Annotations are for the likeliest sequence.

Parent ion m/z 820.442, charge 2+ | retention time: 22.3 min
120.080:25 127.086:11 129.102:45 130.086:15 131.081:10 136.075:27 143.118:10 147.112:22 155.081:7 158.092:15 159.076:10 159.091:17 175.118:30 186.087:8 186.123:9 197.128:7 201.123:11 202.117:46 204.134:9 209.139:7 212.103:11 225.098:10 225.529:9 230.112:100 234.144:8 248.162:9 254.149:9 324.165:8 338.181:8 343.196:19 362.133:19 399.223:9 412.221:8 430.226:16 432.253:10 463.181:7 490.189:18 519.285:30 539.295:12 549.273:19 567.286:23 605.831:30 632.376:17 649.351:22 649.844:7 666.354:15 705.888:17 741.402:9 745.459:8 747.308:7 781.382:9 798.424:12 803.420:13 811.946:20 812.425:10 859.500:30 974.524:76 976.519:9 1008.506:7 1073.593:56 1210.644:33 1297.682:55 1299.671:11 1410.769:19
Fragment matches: y1 +R 175.118, y4 +GVT 432.253, y5 +S 519.285, y6 +I 632.376, y7 +L 745.459, y8 +N 859.500, y9 +D 974.524, y10 +V 1073.593, y11 +H 1210.644, y11++ 605.831, y12 +S 1297.682, y12++ 649.351, y13 +L 1410.769, y13++ 705.888, y14++ +A 741.402, b1 +(+57.02)-T 159.076, b2 +A 230.112, b3 +L 343.196, b4 +S 430.226, b5 +H 567.286, b6 +V 666.354, b7 +D 781.382, b9 +NL 1008.506, y1-NH3 158.092, b2-H2O 212.103, b4-H2O 412.221, b5-H2O 549.273, a1 131.081, a2 202.117, a5 539.295, int(LS) 201.123, int(SH) 225.098, int(SHV) 324.165, int(LSH) 338.181
Sequence: (+57.02)-TALSHVDNLISGVTR, 0.85
Mods: carbamidomethylation on the N-terminus
Intensity explained: 67%
Bonds covered: 12 of 14
Order taken from the database: G12-T14

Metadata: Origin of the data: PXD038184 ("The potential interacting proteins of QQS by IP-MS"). In terms of species, the sample is from Arabidopsis thaliana. Sample details: material: anthers; time: flower stage 12-15; extract: immunoprecipitate. Enzymatic digestion was performed using trypsin. Note that the data were acquired on LTQ with HCD fragmentation.